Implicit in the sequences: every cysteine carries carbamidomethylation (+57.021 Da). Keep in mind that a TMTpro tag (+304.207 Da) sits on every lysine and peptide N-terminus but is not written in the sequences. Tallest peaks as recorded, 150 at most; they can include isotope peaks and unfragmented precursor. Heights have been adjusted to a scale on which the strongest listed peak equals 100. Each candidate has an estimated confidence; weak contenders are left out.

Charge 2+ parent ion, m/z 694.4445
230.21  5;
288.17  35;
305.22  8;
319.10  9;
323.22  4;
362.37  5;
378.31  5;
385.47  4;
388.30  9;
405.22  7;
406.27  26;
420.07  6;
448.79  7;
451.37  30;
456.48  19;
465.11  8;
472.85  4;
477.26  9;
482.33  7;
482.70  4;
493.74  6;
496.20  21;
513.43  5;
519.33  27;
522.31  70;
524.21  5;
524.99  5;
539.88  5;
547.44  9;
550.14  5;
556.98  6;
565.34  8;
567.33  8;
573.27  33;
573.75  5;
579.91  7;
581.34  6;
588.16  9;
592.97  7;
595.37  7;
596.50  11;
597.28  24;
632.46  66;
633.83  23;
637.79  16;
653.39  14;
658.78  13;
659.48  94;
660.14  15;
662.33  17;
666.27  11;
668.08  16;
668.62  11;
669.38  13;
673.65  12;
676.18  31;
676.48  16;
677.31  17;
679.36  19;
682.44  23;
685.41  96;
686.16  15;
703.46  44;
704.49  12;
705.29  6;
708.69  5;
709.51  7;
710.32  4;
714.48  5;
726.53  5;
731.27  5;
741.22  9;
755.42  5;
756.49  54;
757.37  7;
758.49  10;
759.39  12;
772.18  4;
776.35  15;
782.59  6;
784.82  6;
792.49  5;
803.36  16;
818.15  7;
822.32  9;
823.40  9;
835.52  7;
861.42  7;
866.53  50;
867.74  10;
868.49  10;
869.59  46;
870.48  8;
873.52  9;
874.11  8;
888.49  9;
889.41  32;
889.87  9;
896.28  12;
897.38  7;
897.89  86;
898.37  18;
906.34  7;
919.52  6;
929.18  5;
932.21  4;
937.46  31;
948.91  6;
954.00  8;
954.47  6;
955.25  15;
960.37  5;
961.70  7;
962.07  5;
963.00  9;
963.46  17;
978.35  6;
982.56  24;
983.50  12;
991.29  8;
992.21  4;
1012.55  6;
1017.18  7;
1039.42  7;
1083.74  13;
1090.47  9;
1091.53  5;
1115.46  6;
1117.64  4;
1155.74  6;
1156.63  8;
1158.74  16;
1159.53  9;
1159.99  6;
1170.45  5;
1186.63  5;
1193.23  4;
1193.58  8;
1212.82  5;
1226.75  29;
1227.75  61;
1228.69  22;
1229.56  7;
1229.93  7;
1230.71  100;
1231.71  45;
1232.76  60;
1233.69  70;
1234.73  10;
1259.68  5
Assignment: TILAYAK (confidence 0.99)
Modified residues: only the fixed ones
Elemental formula: C53[13C]14H112N10[15N]4O16
Monoisotopic mass: 1386.8732 Da
Bond coverage: 6 of 6
Source protein: Chitinase (KY5_6899, A0A291QK63)
Protein positions: 294-300
Order not shown by the fragments: none
Ions assigned:
378.31: a1
406.27: b1
451.37: y1
519.33: b2
522.31: y2
632.46: b3
703.46: b4
704.49: b4 isotope
756.49: y4
757.37: y4 isotope
866.53: b5
869.59: y5
870.48: y5 isotope
919.52: b6-H2O
937.46: b6
982.56: y6
983.50: y6 isotope

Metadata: Source species: Streptomyces formicae. Protease for the digest: trypsin. Mass spectrometer: Orbitrap Eclipse. Fragmentation method: CID. Fragment m/z values are accurate only to about 0.5.